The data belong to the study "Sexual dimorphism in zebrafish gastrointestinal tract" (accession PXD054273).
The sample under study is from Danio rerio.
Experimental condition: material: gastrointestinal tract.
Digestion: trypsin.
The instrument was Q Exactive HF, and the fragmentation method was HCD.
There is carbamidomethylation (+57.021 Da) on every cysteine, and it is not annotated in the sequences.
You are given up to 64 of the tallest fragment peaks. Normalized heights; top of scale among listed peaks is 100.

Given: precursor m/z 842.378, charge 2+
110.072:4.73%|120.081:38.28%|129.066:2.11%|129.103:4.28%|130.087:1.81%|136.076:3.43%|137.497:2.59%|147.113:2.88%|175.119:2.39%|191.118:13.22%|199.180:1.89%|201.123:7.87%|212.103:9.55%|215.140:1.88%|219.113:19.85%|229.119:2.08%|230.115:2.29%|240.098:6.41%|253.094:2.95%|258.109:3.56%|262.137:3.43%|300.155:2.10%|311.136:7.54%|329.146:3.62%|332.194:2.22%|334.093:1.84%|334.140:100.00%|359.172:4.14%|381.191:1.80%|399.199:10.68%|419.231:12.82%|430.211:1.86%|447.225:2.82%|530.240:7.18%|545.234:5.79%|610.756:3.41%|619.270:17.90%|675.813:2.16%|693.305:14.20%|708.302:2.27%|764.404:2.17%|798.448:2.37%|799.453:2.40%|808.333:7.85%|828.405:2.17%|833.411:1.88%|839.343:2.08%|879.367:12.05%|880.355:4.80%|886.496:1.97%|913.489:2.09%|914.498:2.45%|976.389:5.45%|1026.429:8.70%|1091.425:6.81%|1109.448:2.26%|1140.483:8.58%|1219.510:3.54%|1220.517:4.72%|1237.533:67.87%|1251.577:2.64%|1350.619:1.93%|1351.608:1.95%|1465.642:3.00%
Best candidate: FADLPNFADYMHDK
Estimated probability: 99%
Elemental formula: C77H106N18O23S | Explained intensity: 82% | Cleavages seen: 11 of 13 | Taxon: Danio rerio | Residues whose order the peaks leave open: F1-A2, H12-D13
Identified fragments: y1+ +K = 147.113, y3+ +HD = 399.199, y4+ +M = 530.240, y5+ +Y = 693.305, y6+ +D = 808.333, y7+ +A = 879.367, y8+ +F = 1026.429, y9+ +N = 1140.483, y10+ +P = 1237.533, y10++ = 619.270, y11+ +L = 1350.619, y11++ = 675.813, y12+ +D = 1465.642, b2+ +FA = 219.113, b3+ +D = 334.140, b4+ +L = 447.225, y1-H2O+ = 129.103, y1-NH3+ = 130.087, y3-H2O+ = 381.191, y10-NH3+ = 1220.517, y10-NH3++ = 610.756, a2+ = 191.118, a4+ = 419.231, internal DL-CO = 201.123, internal PN = 212.103, internal DL = 229.119, internal HD = 253.094, internal ADL = 300.155, internal PNF = 359.172, internal PNFA = 430.211, internal PNFAD = 545.234, internal PNFADY = 708.302, immonium H = 110.072, immonium F = 120.081, immonium Y = 136.076